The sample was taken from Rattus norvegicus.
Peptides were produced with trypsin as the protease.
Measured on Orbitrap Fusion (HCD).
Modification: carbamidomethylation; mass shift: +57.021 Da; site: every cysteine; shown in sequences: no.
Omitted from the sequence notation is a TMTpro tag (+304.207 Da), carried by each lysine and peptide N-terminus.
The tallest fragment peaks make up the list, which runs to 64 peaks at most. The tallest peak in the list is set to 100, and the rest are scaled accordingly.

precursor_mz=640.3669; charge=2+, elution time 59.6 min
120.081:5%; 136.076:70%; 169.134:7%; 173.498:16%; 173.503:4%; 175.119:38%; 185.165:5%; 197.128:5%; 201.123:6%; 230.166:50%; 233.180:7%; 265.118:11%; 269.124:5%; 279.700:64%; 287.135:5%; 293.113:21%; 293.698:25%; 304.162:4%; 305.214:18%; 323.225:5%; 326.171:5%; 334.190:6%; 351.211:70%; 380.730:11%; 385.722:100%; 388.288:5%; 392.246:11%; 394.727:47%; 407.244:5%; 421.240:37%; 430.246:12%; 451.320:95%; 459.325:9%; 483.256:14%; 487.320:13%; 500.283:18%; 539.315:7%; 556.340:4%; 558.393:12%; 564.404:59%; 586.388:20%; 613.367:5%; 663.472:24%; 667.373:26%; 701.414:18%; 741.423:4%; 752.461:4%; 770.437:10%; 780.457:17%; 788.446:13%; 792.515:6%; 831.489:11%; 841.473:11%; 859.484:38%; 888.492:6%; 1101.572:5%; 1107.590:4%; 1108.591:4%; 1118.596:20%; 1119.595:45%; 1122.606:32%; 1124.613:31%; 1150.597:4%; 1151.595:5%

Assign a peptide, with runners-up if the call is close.
SFQLPVER - high

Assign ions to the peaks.
| m/z | ion |
|---|---|
| 120.081 | imm. F |
| 175.119 | y1 |
| 287.135 | y2-NH3 |
| 304.162 | y2 |
| 305.214 | cleaved tag |
| 392.246 | b1 |
| 483.256 | y4-NH3 |
| 500.283 | y4 |
| 539.315 | b2 |
| 613.367 | y5 |
| 667.373 | b3 |
| 741.423 | y6 |
| 752.461 | a4 |
| 780.457 | b4 |
| 888.492 | y7 |

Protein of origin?
Nidogen-1 (Nid1, P08460), residues 261 to 268; the same sequence is also encoded elsewhere (other genes: 1).

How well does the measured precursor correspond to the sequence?
The calculated m/z comes out at 640.3701, for an error of -5.0 ppm.

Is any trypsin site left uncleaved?
Count: 0.

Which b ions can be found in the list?
b1, b2, b3 and b4.